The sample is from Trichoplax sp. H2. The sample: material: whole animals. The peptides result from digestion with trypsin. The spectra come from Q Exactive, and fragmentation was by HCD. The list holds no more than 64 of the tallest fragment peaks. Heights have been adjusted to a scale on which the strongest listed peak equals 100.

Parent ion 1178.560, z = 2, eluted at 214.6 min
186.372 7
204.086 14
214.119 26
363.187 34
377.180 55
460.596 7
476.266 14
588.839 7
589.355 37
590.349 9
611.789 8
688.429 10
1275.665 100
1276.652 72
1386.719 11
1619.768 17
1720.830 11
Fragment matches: 1275.665 [y12], 377.180 [b3], 589.355 [y5], 363.187 [y3], 214.119 [b2], 1619.768 [y15], 476.266 [y4], 1386.719 [y13-NH3], 1720.830 [y16], 688.429 [y6]
Assignment: VNYMQTSEQPTGTC(cam)AVLLTDK
Certainty: 90%
Calculated monoisotopic mass: 2355.1086 Da
Intensity explained: 72%
Bond coverage: 9 of 20
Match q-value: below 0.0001
Source protein: Adenosine kinase (TRIADDRAFT_50549, B3S1W1)
Precursor neutral mass: 2355.105 Da